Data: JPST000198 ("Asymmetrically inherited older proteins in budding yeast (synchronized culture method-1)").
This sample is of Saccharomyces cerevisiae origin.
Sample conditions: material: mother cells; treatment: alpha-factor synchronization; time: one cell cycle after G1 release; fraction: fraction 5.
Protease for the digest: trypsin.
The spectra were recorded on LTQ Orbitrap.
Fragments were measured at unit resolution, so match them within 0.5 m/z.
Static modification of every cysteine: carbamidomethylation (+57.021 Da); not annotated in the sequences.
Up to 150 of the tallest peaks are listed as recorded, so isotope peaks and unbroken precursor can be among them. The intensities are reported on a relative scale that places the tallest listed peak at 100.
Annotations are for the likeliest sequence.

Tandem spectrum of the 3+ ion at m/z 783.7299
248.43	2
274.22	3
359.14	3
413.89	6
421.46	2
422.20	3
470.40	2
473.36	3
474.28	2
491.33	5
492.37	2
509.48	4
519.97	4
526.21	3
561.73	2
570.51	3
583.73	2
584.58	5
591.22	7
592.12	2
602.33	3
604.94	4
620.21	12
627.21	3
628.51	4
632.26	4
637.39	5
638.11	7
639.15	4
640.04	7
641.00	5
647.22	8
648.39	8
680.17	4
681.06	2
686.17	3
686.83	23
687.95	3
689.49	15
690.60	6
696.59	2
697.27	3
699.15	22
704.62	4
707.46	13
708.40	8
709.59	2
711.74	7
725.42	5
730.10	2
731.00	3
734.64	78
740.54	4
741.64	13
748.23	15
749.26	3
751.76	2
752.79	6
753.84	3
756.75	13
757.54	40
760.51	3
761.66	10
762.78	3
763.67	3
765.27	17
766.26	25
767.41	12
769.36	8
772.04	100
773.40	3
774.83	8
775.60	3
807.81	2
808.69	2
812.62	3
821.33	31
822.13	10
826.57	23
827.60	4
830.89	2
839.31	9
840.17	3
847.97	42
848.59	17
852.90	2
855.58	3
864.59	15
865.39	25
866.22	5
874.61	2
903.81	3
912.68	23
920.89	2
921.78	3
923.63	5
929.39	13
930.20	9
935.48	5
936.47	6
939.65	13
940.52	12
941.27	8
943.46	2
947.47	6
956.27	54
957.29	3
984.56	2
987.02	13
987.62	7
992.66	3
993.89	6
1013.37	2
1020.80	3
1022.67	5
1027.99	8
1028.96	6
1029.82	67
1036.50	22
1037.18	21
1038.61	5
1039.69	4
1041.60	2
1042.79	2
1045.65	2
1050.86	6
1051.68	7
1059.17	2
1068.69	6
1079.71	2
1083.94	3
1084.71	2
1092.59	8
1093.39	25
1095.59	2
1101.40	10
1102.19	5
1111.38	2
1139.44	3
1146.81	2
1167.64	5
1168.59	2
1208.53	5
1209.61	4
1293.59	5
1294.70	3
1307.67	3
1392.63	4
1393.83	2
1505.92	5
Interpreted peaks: 473.36: y(4), 689.49: y(6) +SE, 826.57: y(7) +H, 939.65: y(8) +I, 1038.61: y(9) +V, 1167.64: y(10) +E, 699.15: y(12)(2+) +TQ, 734.64: y(13)(2+) +A, 847.97: y(15)(2+) +QV, 912.68: y(16)(2+) +E, 956.27: y(17)(2+) +S, 1029.82: y(18)(2+) +F, 686.83: y(18)(3+), 839.31: y(15)-H2O(2+), 765.27: b(6)-H2O, 766.26: b(6)-NH3, 864.59: b(7)-H2O, 987.02: b(17)-H2O(2+), 1093.39: b(19)-H2O(2+), 865.39: b(7)-NH3 or b(15)-H2O(2+), 1036.50: b(9)-H2O or b(18)-H2O(2+), 690.60: y(6) iso1, 767.41: b(6)-NH3 iso1, 827.60: y(7) iso1, 1039.69: y(9) iso1, 1168.59: y(10) iso1
Interpretation: QYFSEQVATQEVIHSENVIK
Reliability: secure
Other candidates: none in contention
Share of listed intensity explained: 42% | Taxon: Saccharomyces cerevisiae | Neutral mass: 2348.168 Da